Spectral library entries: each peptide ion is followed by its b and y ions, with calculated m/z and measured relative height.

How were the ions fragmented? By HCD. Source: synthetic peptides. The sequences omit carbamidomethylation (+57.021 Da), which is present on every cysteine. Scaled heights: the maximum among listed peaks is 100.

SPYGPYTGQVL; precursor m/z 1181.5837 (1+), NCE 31
185.09 24 b(2)
348.16 32 b(3)
405.18 47 b(4)
502.23 41 b(5)
665.29 61 b(6)
766.34 56 b(7)
777.41 92 y(7)
823.36 46 b(8)
834.44 54 y(8)
951.42 100 b(9)
1050.49 77 b(10)
1094.55 38 y(10)

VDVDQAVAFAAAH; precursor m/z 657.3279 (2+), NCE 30
156.08 59 y(1)
215.10 100 b(2)
227.11 38 y(2)
298.15 31 y(3)
314.17 20 b(3)
369.19 44 y(4)
429.20 27 b(4)
516.26 42 y(5)
557.26 5 b(5)
587.29 93 y(6)
628.29 24 b(6)
686.36 73 y(7)
727.36 5 b(7)
757.40 70 y(8)
885.46 17 y(9)
1000.48 49 y(10)
1099.55 11 y(11)
1214.58 7 y(12)

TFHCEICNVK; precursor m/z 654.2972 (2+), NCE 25
147.11 4 y(1)
246.18 2 y(2)
249.12 2 b(2)
360.22 2 y(3)
386.18 15 b(3)
520.25 5 y(4)
530.24 100 y(8)²⁺
531.71 3 b(8)²⁺
546.21 3 b(4)
581.24 2 b(9)²⁺
603.77 8 y(9)²⁺
633.34 4 y(5)
675.26 3 b(5)
762.38 6 y(6)
788.34 4 b(6)
922.41 23 y(7)
948.37 2 b(7)
1059.47 10 y(8)
1062.41 4 b(8)
1161.48 5 b(9)

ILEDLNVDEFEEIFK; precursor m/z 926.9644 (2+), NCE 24
147.11 9 y(1)
227.18 55 b(2)
294.18 25 y(2)
356.22 17 b(3)
407.27 10 y(3)
471.24 46 b(4)
536.31 11 y(4)
584.33 20 b(5)
665.35 10 y(5)
691.85 3 y(11)²⁺
698.37 15 b(6)
797.44 22 b(7)
812.42 16 y(6)
813.88 15 y(13)²⁺
870.42 12 y(14)²⁺
912.47 5 b(8)
941.46 15 y(7)
1041.51 3 b(9)
1056.49 100 y(8)
1155.56 43 y(9)
1188.58 2 b(10)
1269.60 77 y(10)
1317.62 3 b(11)
1382.68 20 y(11)
1446.66 4 b(12)
1497.71 31 y(12)
1559.75 2 b(13)
1626.75 39 y(13)
1739.84 3 y(14)

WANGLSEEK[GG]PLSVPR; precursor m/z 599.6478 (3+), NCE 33
175.12 4 y(1)
258.12 5 b(2)
272.17 12 y(2)
334.71 12 y(6)²⁺
371.24 6 y(3)
429.19 2 b(4)
455.78 5 y(7)²⁺
458.27 22 y(4)
542.27 2 b(5)
571.36 12 y(5)
628.34 3 y(10)²⁺
668.41 100 y(6)
684.88 1 y(11)²⁺
713.39 3 y(12)²⁺
758.35 3 b(7)
770.41 3 y(13)²⁺
805.93 1 y(14)²⁺
887.39 2 b(8)
910.55 6 y(7)
1039.59 6 y(8)
1168.63 3 y(9)
1255.66 8 y(10)